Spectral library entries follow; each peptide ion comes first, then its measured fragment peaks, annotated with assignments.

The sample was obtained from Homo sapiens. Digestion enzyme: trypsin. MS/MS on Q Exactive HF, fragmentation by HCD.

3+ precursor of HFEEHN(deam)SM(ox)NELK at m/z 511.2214
picco 110.071 int. 100.0 = immonium H
picco 115.086 int. 2.3
picco 120.081 int. 4.1 = immonium F
picco 129.065 int. 2.1
picco 129.102 int. 40.5 = y1-H2O
picco 130.086 int. 20.7 = y1-NH3
picco 136.076 int. 2.0
picco 138.066 int. 3.7
picco 147.112 int. 22.6 = y1
picco 156.076 int. 2.9
picco 173.128 int. 38.7
picco 175.119 int. 3.0
picco 201.123 int. 9.1
picco 226.082 int. 2.2 = int(NE-H2O)
picco 226.155 int. 2.0
picco 242.185 int. 2.3 = y2-H2O
picco 244.093 int. 3.6 = int(NE)
picco 244.165 int. 4.6
picco 249.097 int. 2.5 = int(EH-H2O)
picco 249.122 int. 1.9
picco 253.093 int. 3.4 = int(HN(deam))
picco 257.138 int. 11.1 = a2
picco 258.090 int. 2.5
picco 260.197 int. 11.9 = y2
picco 267.108 int. 2.2 = int(EH)
picco 285.135 int. 14.3 = b2
picco 326.645 int. 8.6
picco 340.640 int. 7.6 = b5++
picco 349.646 int. 3.7
picco 362.162 int. 2.4
picco 391.127 int. 2.1 = int(M(ox)NE)
picco 396.164 int. 6.0 = b3-H2O
picco 398.158 int. 8.9 = b6++
picco 414.173 int. 5.6 = b3
picco 441.673 int. 4.4 = b7++
picco 444.219 int. 4.1
picco 444.744 int. 9.2
picco 446.236 int. 2.3
picco 478.160 int. 2.4 = int(SM(ox)NE)
picco 501.247 int. 4.6
picco 503.275 int. 2.0 = y4
picco 515.211 int. 2.0
picco 540.213 int. 2.1
picco 540.710 int. 2.9
picco 543.219 int. 15.2 = b4
picco 558.214 int. 1.9
picco 572.212 int. 5.1 = b9++
picco 591.235 int. 1.9
picco 595.727 int. 1.8
picco 604.731 int. 5.2
picco 652.278 int. 2.9
picco 658.246 int. 2.2
picco 665.794 int. 1.9
picco 673.348 int. 6.1 = y6-CH4SO
picco 680.275 int. 2.9 = b5
picco 698.289 int. 2.2
picco 732.335 int. 2.6
picco 737.346 int. 4.2 = y6
picco 778.371 int. 5.5
picco 788.371 int. 5.1
picco 795.309 int. 1.9 = b6
picco 819.362 int. 11.4
picco 891.459 int. 2.0
picco 892.453 int. 2.2
How sure: 99%